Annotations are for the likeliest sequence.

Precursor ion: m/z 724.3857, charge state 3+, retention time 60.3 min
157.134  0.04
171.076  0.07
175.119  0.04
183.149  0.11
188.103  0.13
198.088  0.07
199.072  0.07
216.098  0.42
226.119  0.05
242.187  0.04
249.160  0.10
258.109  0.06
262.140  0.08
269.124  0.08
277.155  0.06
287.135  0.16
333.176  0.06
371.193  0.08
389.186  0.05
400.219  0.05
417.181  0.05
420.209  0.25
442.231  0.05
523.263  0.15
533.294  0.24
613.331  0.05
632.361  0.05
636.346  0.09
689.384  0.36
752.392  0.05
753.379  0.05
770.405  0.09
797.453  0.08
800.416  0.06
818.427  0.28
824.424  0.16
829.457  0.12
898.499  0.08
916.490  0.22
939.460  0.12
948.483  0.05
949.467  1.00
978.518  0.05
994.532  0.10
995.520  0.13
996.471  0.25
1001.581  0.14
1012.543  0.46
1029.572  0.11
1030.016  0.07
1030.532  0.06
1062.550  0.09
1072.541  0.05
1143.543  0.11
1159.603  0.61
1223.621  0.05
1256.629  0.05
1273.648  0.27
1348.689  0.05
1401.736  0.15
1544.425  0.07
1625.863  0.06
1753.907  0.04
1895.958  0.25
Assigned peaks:
- 188.103: a2
- 198.088: b2-H2O
- 199.072: b2-NH3
- 216.098: b2
- 242.187: internal-LK
- 258.109: internal-EQ
- 262.140: y2
- 269.124: b3-H2O
- 287.135: b3
- 333.176: y3
- 371.193: internal-IEQ
- 400.219: b4
- 417.181: internal-MEGV
- 420.209: y4
- 442.231: internal-AIEQ
- 523.263: y10-NH3^2
- 533.294: y5
- 632.361: y6
- 689.384: y7
- 752.392: b7-H2O
- 753.379: b7-NH3
- 770.405: b7
- 800.416: y8-H2O
- 818.427: y8
- 898.499: b8
- 949.467: y9
- 978.518: y18^2
- 994.532: b9-H2O
- 995.520: b9-NH3
- 1012.543: b9
- 1062.550: y10
- 1159.603: y11
- 1256.629: y12-NH3
- 1273.648: y12
- 1401.736: y13
- 1625.863: y15-NH3
- 1753.907: y16-H2O
Plausible peptides:
#1 NTAIEQLKNPIMEGVLSADK (confidence 99%)
PTMs: none; Calculated mass: 2170.1304 Da; Precursor error: +2.3 ppm; Intensity explained: 70%; Neutral mass: 2170.135 Da; Residues the ladder does not order: N1-T2, E5-L7, D19-K20

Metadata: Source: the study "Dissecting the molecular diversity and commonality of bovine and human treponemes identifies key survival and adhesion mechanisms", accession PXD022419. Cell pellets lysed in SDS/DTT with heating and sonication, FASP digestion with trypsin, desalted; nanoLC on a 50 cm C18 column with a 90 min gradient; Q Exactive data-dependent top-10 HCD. Sample conditions: organism: Treponema phagedenis; material: cell pellet. Enzyme: trypsin. Recorded on Q Exactive.